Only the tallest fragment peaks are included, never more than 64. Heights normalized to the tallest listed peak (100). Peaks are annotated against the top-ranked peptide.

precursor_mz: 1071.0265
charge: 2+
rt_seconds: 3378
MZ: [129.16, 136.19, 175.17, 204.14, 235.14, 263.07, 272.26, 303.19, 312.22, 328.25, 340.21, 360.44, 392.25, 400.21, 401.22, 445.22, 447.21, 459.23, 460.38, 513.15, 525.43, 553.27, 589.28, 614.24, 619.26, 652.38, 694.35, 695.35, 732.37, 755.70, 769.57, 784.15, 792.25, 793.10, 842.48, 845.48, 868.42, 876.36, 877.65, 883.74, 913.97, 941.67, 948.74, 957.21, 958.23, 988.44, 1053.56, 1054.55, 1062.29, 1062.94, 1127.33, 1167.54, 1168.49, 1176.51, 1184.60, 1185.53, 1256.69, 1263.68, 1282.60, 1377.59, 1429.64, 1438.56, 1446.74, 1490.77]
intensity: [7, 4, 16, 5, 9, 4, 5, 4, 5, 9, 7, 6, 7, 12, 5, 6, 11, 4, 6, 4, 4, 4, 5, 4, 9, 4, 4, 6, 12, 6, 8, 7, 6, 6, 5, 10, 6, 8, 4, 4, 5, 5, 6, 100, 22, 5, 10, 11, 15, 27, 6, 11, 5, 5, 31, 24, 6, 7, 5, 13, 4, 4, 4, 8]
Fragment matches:
y1 +R: 175.17
y3 +RE: 460.38
y4 +E: 589.28
y9: 1184.60
y11 +FD: 1446.74
b3 +IDV: 328.25
b4 +M: 459.23
b6 +VH: 695.35
b7 +F: 842.48
b10 +DLP: 1167.54
y8-H2O: 1053.56
y8-NH3: 1054.55
y10-NH3: 1282.60
y11-NH3: 1429.64
y15^2 or b8: 957.21
prec-H2O^2: 1062.29
prec-NH3^2: 1062.94
b10+i: 1168.49
y9+i: 1185.53
Assignment: IDVMVHFDLPQQEERER
Certainty: almost certain, 99%
PTMs: none
Precursor error: +0.6 ppm
Bonds covered: 9 of 16
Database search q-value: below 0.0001
Protein: ATPase family AAA domain-containing protein 3B (ATAD3B, Q5T9A4)
Protein's organism: Homo sapiens
Observed mass: 2140.038 Da

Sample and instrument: The biological source of the sample is Homo sapiens. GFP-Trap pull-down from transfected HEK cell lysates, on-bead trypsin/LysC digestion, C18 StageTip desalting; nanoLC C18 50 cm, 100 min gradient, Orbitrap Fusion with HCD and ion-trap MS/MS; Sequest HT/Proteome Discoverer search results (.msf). Sample details: strain: HEK; material: cell lysate; extract: GFP-Trap immunoprecipitation, on-bead trypsin/LysC digest; time: 2 days after transfection. Proteins were proteolysed with trypsin. Instrument used: Orbitrap Fusion. Fragmentation used: HCD. Fragment m/z values are accurate only to about 0.5.